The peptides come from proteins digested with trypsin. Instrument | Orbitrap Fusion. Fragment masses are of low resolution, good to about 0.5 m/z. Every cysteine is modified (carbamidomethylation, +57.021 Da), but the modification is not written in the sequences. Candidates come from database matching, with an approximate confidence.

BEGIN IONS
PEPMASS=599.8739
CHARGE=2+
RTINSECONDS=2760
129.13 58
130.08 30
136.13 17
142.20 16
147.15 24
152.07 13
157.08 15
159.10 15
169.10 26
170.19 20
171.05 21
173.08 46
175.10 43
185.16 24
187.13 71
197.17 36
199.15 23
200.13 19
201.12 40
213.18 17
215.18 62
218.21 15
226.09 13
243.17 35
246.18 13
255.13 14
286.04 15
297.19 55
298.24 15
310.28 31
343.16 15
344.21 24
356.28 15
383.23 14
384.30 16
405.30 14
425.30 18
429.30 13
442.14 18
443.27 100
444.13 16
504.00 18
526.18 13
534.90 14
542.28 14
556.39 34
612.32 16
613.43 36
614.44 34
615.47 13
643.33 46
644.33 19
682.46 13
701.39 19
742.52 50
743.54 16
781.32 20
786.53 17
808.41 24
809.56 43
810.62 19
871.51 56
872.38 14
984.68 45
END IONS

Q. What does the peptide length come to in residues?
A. Peptide length = 11 residues.

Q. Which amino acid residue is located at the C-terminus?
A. Lysine, K.

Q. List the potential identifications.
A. LTLEVSLPAKK
Match confidence: probable
Could also be: none

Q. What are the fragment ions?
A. y1-H2O (129.13); y1 (147.15); a2 (187.13); b2-H2O (197.17); b2 (215.18); b3-H2O (310.28); y4-H2O (425.30); a4 (429.30); y4 (443.27); y4 isotope (444.13); y5 (556.39); y6 or b6 (643.33); y7 (742.52); y7 isotope (743.54); y8 (871.51); y8 isotope (872.38); y9 (984.68)

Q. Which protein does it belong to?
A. Chaperone protein ClpB (clpB, I7G296), residues 781 to 791.